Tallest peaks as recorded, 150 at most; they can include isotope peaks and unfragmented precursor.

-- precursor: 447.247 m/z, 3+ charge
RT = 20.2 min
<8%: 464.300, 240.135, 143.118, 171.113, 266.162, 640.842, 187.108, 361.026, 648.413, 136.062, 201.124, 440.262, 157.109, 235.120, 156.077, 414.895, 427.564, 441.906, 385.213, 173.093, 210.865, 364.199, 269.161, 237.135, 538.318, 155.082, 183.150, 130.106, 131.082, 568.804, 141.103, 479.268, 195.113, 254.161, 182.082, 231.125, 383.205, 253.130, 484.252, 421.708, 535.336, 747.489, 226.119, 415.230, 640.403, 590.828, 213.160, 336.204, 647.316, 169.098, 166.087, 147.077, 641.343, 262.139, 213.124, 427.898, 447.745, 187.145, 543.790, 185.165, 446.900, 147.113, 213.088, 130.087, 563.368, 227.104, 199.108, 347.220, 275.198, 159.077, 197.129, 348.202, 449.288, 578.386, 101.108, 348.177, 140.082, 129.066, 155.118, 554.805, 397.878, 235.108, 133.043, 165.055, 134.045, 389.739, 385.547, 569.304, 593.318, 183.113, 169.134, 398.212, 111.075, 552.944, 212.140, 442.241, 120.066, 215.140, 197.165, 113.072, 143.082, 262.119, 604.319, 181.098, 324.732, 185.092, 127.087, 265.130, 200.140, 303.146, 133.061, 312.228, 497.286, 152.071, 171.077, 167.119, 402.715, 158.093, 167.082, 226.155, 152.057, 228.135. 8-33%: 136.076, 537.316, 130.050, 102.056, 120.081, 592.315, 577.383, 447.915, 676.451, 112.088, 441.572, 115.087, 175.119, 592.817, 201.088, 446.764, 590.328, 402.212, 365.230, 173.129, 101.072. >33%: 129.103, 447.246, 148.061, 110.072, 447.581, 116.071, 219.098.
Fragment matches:
116.071	y1
187.108	y2
440.262	y4
537.316	y5
269.161	y5(2+)
479.268	y8(2+)
543.790	y9(2+)
592.315	y10(2+)
254.161	b2
383.205	b3
484.252	b4
647.316	b5
402.212	b6(2+)
169.098	y2-H2O
237.135	b2-NH3
568.804	b9-NH3(2+)
604.319	b10-NH3(2+)
441.572	precursor-NH3(3+)
447.246	precursor(3+)
102.056	immonium E
112.088	immonium R-NH3
136.076	immonium Y
402.715	b6(2+) isotope
441.906	precursor-NH3(3+) isotope
442.241	precursor-NH3(3+) 2nd isotope
447.581	precursor(3+) isotope
447.915	precursor(3+) 2nd isotope
538.318	y5 isotope
569.304	b9-NH3(2+) isotope
592.817	y10(2+) isotope
593.318	y10(2+) 2nd isotope
Best candidate: RPETYRPPRAP (0.99)
Modified residues: none | Calculated monoisotopic mass: 1338.7157 Da | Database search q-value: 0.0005 | Precursor neutral mass: 1338.719 Da | Peptide ends: one end was not made by the enzyme | Residues the ladder does not order: P8-R9

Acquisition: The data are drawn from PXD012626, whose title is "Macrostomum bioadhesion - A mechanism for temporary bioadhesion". In terms of species, the sample is from Macrostomum lignano. Sample details: strain: DV1; material: tail tissue; extract: deglycosylated. Proteolytic enzyme: Lys-N. Instrument and fragmentation method: Q Exactive, HCD.